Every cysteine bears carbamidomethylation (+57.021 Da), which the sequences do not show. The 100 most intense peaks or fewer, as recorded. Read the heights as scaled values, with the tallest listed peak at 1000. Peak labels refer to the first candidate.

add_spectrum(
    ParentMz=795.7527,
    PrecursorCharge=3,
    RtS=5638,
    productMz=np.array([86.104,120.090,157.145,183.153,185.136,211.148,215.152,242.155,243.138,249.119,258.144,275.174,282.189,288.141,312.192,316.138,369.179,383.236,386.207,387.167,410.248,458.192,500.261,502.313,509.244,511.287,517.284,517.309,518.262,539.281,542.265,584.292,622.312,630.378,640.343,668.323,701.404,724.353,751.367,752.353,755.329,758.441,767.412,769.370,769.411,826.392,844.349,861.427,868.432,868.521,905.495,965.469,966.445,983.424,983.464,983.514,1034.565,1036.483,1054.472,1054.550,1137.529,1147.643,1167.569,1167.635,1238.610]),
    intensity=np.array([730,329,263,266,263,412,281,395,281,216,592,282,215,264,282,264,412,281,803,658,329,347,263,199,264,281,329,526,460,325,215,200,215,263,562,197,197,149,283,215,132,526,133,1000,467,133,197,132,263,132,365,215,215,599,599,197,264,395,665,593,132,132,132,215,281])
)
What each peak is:
  275.174 y2 +QK
  630.378 y5 +IIE
  701.404 y6 +A
  758.441 y7 +G
  905.495 y8 +F
  1034.565 y9 +E
  1147.643 y10 +L
  312.192 b3 +TPI
  383.236 b4 +A
  511.287 b5 +Q
  769.370 b7 +EE
  868.432 b8 +V
  983.464 b9 +D
  1167.569 b11 +AL
  1238.610 b12 +A
  258.144 y2-NH3
  386.207 y3-H2O
  500.261 y4-NH3
  622.312 b6-H2O
  751.367 b7-H2O
  752.353 b7-NH3
  965.469 b9-H2O
  966.445 b9-NH3
  1036.483 b10-H2O
  539.281 int. PIAQE
  668.323 int. PIAQEE
Best candidate: TPIAQEEVDALALEFGAIIEQK
Reliability: firm
Modifications: none
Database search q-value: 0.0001
Neutral mass: 2384.236 Da

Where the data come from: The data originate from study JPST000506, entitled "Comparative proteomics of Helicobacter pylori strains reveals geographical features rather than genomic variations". Sample conditions: organism: Helicobacter pylori. Protein digestion was performed with trypsin.